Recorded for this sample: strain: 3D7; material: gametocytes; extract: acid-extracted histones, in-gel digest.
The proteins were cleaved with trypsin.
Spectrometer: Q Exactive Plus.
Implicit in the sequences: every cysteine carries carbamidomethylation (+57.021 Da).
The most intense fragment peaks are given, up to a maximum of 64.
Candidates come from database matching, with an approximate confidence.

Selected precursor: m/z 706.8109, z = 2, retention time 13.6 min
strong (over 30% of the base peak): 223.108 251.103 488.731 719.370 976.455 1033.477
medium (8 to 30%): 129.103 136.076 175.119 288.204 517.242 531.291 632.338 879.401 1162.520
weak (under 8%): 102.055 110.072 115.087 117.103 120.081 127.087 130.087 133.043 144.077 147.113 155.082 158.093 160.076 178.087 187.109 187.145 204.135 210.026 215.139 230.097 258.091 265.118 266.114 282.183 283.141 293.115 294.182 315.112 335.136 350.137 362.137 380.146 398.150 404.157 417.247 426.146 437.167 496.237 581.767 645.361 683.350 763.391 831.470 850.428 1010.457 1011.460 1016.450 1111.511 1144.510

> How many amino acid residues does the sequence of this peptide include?
12 residues in total.

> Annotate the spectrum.
223.108 is a2, 1033.477 is y9, 976.455 is y8, 251.103 is b2, 719.370 is y6, 488.731 is y8²⁺, 1162.520 is y10, 632.338 is y5, 879.401 is y7, 288.204 is y2, 136.076 is imm(Y), 175.119 is y1, 517.242 is y9²⁺, 531.291 is y4, 1144.510 is y10-H2O, 380.146 is b3, 133.043 is imm(C(cam)), 315.112 is int. GPC, 102.055 is imm(E), 127.087 is int. GP-CO, 417.247 is y3, 230.097 is int. PC-CO, 155.082 is int. GP, 1016.450 is y9-NH3, 258.091 is int. PC, 293.115 is int. YE, 265.118 is int. YE-CO, 581.767 is y10²⁺, 158.093 is y1-NH3, 437.167 is b4, 350.137 is int. YEG, 362.137 is b3-H2O

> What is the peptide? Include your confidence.
SYEGPCSTNELR
ID confidence: very strong

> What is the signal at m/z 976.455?
The peak at m/z 976.455 is assigned to y8, which represents the last 8 residues (PCSTNELR), charge 1+.

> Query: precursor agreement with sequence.
m/z calculated: 706.8092. Resulting error: +2.4 ppm.